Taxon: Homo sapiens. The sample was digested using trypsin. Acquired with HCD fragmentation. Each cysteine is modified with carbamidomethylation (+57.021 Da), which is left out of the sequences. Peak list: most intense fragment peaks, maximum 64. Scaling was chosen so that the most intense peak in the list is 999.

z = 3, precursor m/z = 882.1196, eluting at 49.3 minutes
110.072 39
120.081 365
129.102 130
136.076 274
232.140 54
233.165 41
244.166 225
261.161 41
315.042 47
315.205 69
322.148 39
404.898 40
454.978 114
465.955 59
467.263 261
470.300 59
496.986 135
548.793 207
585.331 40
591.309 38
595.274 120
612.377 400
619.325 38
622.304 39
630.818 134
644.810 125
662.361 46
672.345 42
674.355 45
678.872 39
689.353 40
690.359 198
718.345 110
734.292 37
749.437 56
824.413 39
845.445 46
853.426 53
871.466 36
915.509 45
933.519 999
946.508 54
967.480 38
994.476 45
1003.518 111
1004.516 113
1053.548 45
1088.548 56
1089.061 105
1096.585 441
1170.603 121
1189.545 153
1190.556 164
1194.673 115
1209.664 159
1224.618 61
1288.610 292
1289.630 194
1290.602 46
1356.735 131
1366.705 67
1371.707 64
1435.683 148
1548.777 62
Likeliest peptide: KELVDM(+15.99)LGDDGVFLYPSHPTVAPK
ID confidence: 99%
Competing matches: none close
Modifications: oxidation on M6 | Chemical formula: C120H186N28O37S | Order not fixed by the main ion series: K1-V4, M6-L7, G8-G11, P16-S17, P19-V21, P23-K24
Ion assignments: imm(H) 110.072 | imm(F) 120.081 | y1-H2O 129.102 | imm(Y) 136.076 | int. FL-CO 233.165 | y2 244.166 | int. FL 261.161 | y3 315.205 | y9++ 467.263 | b4 470.300 | y10++ 548.793 | b5 585.331 | b11++ 595.274 | y6 612.377 | int. PSHPTV 619.325 | b12++ 644.810 | y12++ 678.872 | b13++ 718.345 | y7 749.437 | b7 845.445 | y9-H2O 915.509 | y9 933.519 | y10 1096.585 | b11 1189.545 | b11 isotope 1190.556 | y11 1209.664 | b12-CH4SO 1224.618 | b12 1288.610 | y12 1356.735 | b13 1435.683 | b14 1548.777